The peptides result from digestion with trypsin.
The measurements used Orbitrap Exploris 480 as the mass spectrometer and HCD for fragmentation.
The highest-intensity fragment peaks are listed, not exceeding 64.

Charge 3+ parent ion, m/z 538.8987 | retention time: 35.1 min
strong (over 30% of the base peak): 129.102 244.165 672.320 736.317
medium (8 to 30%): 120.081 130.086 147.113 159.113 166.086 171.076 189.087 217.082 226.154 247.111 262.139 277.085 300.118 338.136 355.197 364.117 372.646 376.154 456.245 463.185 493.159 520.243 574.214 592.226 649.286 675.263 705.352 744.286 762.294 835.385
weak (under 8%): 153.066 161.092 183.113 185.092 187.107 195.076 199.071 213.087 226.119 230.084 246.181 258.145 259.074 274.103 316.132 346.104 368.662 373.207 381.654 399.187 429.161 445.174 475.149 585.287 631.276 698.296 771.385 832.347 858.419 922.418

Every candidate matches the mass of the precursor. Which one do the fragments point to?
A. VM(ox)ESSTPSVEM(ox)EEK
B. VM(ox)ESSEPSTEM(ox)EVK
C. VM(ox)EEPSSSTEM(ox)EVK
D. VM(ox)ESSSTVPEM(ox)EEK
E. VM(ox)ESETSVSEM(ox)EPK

E
Matches (b and y ions) = 4 for A, 5 for B, 4 for C, 4 for D and 14 for E.

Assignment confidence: 99%
Labelled peaks: {"147.11": "y1", "244.17": "y2", "373.21": "y3", "187.11": "y3^2", "520.24": "y4", "649.29": "y5", "736.32": "y6", "368.66": "y6^2", "835.39": "y7", "922.42": "y8", "247.11": "b2", "376.15": "b3", "463.19": "b4", "592.23": "b5", "129.10": "y1-H2O", "130.09": "y1-NH3", "226.15": "y2-H2O", "355.20": "y3-H2O", "456.25": "y4-CH4SO", "585.29": "y5-CH4SO", "631.28": "y5-H2O", "672.32": "y6-CH4SO", "771.39": "y7-CH4SO", "858.42": "y8-CH4SO", "183.11": "b2-CH4SO", "399.19": "b4-CH4SO", "445.17": "b4-H2O", "574.21": "b5-H2O", "675.26": "b6-H2O", "762.29": "b7-H2O", "161.09": "TS-CO internal", "171.08": "TS-H2O internal", "189.09": "TS internal", "199.07": "ES-H2O internal", "217.08": "ES internal", "259.07": "M(ox)E-H2O internal", "277.09": "M(ox)E internal", "346.10": "M(ox)ES-H2O internal", "364.12": "M(ox)ES internal", "493.16": "M(ox)ESE internal"}